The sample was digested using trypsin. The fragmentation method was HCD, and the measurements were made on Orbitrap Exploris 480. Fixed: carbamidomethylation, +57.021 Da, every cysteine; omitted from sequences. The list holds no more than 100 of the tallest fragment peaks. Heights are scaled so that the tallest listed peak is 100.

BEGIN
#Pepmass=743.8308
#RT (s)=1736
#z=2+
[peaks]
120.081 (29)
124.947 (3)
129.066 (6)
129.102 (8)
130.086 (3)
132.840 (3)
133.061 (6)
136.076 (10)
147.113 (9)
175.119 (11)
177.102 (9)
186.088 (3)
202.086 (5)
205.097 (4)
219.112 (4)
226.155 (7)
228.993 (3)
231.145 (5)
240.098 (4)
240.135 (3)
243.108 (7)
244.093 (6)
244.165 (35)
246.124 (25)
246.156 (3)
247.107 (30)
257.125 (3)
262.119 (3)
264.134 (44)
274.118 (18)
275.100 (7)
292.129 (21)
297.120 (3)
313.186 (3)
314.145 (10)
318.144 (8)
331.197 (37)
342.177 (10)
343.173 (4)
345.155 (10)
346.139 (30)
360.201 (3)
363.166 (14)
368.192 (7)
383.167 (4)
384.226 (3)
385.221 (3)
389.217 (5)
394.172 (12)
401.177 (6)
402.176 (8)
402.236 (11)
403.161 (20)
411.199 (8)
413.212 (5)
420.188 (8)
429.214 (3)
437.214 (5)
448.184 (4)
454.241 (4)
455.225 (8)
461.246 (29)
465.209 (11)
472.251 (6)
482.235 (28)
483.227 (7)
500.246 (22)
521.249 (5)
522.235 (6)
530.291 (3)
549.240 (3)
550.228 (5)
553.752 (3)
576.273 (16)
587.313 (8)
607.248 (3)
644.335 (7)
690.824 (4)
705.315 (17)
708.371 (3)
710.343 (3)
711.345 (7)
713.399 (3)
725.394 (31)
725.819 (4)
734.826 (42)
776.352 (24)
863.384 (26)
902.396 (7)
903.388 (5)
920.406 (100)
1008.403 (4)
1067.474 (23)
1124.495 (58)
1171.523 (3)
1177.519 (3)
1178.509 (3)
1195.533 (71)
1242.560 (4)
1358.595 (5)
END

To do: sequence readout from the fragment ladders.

The precursor's neutral mass is 1485.647 Da, given m/z 743.8308 and charge 2+.

y series, C-terminal end first, starting from the mass of water plus a proton (19.018):
y1 175.119: +156.101 = R
y2 246.156: +71.037 = A
y3 360.201: +114.045 = N
y4 461.246: +101.045 = T
y5 576.273: +115.027 = D
y6 705.315: +129.042 = E
y7 776.352: +71.037 = A
y8 863.384: +87.032 = S
y9 920.406: +57.022 = G
y10 1067.474: +147.068 = F
y11 1124.495: +57.021 = G
y12 1195.533: +71.038 = A
y13 1358.595: +163.062 = Y
How far from the last y ion to MH+? 128.06 = Q

b series | from N-terminus | start H+ (1.007):
b2 292.129: +291.122 = possibly Q + Y (order not shown)
b3 363.166: +71.037 = A
b4 420.188: +57.022 = G

The peptide matched here is QYAGFGSAEDTNAR; its mass is calculated as 1485.648 Da.

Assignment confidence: 99%
Identified fragments: 120.081 is F immonium; 129.066 is int. AG; 136.076 is Y immonium; 175.119 is y1+; 177.102 is int. GF-CO; 186.088 is int. NA; 205.097 is int. GF; 246.156 is y2+; 262.119 is int. GFG; 264.134 is a2+; 274.118 is b2-H2O+; 275.100 is b2-NH3+; 292.129 is b2+; 343.173 is y3-NH3+; 345.155 is b3-H2O+; 346.139 is b3-NH3+; 360.201 is y3+; 363.166 is b3+; 402.176 is b4-H2O+; 403.161 is b4-NH3+; 420.188 is b4+; 461.246 is y4+; 549.240 is b5-H2O+; 550.228 is b5-NH3+; 553.752 is y11-H2O++; 576.273 is y5+; 607.248 is b6-NH3+; 705.315 is y6+; 734.826 is precursor-H2O++; 776.352 is y7+; 863.384 is y8+; 902.396 is y9-H2O+; 920.406 is y9+; 1008.403 is b10-H2O+; 1067.474 is y10+; 1124.495 is y11+; 1177.519 is y12-H2O+; 1178.509 is y12-NH3+; 1195.533 is y12+; 1358.595 is y13+